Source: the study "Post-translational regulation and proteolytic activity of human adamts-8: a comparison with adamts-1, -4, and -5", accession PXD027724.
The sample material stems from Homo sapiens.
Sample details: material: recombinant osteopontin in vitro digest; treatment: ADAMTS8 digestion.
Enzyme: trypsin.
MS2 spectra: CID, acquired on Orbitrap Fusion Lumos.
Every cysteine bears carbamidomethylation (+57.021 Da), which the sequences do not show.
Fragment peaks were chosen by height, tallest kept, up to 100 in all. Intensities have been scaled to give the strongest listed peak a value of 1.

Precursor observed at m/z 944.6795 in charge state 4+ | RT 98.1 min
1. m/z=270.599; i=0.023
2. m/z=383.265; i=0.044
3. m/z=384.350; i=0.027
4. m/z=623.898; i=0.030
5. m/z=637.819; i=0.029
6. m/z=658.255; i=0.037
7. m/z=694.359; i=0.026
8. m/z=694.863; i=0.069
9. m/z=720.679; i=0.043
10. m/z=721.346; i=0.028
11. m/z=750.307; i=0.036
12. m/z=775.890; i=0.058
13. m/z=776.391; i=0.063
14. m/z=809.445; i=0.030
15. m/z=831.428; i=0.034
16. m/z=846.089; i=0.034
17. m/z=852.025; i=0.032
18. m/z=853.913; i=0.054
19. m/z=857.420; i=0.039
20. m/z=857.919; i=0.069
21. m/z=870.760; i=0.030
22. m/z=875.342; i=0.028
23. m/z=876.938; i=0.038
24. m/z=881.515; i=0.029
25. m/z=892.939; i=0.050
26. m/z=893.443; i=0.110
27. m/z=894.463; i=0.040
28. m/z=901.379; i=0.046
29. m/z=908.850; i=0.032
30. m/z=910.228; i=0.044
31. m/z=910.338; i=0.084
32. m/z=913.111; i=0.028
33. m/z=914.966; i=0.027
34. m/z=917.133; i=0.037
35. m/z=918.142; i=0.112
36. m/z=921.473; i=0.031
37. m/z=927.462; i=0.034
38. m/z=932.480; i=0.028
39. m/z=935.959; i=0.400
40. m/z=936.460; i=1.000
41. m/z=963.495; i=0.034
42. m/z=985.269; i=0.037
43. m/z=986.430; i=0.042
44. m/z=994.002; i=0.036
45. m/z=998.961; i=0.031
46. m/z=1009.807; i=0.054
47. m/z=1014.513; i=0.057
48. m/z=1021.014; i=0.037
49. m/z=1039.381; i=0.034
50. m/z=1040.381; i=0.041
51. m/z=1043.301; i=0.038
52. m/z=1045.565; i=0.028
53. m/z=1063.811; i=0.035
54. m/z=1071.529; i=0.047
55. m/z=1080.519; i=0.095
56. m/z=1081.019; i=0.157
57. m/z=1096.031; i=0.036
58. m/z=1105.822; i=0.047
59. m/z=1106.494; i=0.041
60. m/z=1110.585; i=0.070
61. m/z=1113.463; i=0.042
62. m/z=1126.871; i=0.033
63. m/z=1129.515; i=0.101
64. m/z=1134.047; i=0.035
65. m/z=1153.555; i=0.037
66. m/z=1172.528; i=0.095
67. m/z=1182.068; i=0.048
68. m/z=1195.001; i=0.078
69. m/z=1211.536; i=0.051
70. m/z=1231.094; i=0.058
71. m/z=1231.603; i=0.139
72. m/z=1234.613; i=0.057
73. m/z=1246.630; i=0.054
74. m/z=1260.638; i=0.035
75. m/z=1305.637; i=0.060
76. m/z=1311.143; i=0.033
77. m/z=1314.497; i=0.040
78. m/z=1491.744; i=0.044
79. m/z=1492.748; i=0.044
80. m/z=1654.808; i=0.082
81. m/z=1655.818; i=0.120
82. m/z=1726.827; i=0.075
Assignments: no ion series assigned
Candidate: unidentified
Neutral mass: 3774.689 Da